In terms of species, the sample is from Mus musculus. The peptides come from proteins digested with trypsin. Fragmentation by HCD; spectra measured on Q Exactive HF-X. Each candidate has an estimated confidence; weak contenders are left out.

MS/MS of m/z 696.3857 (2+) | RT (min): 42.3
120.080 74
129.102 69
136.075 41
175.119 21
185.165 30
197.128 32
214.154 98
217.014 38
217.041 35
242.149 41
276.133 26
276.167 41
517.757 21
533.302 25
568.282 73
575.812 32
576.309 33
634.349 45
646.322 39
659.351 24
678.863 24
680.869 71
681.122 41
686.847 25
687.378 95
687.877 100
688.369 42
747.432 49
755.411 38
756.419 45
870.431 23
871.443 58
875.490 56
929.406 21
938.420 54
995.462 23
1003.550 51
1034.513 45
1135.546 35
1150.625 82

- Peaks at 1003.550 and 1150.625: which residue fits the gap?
  Gap 147.075: phenylalanine (F), residue mass 147.068.

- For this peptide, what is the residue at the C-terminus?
  Lysine (K)

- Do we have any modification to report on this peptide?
  No, none.

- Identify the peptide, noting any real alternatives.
  QIFQQLTERTK
Reliability: almost certain
Other candidates: n/a

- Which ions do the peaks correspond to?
  533.30: y4; 634.35: y5; 747.43: y6; 875.49: y7; 1003.55: y8; 1150.63: y9; 575.81: y9 2+; 242.15: b2; 129.10: y1-H2O; 214.15: a2; 687.38: p-H2O 2+; 276.13: int. FQ; 120.08: F immonium; 576.31: y9 2+ 13C; 687.88: p-H2O 2+ 13C

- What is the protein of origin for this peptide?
  Tectonin beta-propeller repeat-containing protein 1 (Tecpr1, Q80VP0), residues 586 to 596.